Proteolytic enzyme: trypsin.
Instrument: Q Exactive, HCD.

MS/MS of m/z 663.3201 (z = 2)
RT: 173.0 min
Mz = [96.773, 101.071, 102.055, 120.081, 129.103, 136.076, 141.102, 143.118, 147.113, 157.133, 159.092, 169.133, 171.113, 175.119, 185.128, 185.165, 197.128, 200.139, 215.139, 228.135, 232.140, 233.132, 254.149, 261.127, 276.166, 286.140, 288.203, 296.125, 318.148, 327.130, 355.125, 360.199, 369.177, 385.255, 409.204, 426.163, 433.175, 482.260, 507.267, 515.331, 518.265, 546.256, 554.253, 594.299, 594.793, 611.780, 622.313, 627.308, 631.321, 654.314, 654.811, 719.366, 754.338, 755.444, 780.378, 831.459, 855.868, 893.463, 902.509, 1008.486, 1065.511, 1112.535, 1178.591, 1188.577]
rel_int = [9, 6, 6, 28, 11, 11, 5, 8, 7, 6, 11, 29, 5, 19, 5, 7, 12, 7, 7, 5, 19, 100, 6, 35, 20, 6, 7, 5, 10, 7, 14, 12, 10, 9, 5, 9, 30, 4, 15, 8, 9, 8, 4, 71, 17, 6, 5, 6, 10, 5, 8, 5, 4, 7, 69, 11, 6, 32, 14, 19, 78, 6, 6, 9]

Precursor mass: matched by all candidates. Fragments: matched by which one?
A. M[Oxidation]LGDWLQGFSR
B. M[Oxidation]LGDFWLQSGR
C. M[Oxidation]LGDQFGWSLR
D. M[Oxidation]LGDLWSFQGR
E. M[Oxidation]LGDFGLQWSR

Selected: D, M[Oxidation]LGDLWSFQGR. Counting the matched b and y ions gives 9 for A, 9 for B, 9 for C, 14 for D and 8 for E.

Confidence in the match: 99%
Fragment matches: 175.119 y_1; 232.140 y_2; 360.199 y_3; 507.267 y_4; 594.299 y_5; 780.378 y_6; 893.463 y_7; 1008.486 y_8; 1065.511 y_9; 1178.591 y_10; 261.127 b_2; 318.148 b_3; 433.175 b_4; 546.256 b_5; 197.128 b_2-64; 254.149 b_3-64; 369.177 b_4-64; 482.260 b_5-64; 233.132 a_2; 518.265 a_5; 631.321 precursor-64^2; 654.314 precursor-18^2; 654.811 precursor-17^2; 143.118 int LG-28; 171.113 int LG; 286.140 int LGD; 101.071 imm. Q; 120.081 imm. F; 159.092 imm. W